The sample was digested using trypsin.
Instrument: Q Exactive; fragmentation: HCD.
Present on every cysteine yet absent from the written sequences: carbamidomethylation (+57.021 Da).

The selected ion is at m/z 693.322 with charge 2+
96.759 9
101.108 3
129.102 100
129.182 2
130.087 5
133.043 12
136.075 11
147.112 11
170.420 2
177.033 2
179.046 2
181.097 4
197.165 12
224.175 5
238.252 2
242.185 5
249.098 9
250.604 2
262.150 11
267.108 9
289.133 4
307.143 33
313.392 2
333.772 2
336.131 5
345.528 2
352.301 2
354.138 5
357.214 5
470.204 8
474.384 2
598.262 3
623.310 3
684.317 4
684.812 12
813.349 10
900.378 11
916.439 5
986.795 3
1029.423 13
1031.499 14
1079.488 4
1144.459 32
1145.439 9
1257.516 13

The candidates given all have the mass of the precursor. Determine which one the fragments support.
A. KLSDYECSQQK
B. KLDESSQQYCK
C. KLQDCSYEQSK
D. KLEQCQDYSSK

Answer: B

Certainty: confident
Identified fragments: y1-H2O (129.10) | y2 (307.14) | y9 (1144.46) | y8 (1029.42) | precursor-NH3(2+) (684.81) | immonium C(cam) (133.04) | y1 (147.11) | immonium Y (136.08) | y7 (900.38) | y6 (813.35) | y3 (470.20) | b2 (242.19) | b3 (357.21) | y1-NH3 (130.09) | b8 (916.44) | b2-H2O (224.18) | precursor-H2O(2+) (684.32) | b9 (1079.49) | y2-H2O (289.13) | y4 (598.26) | a1 (101.11)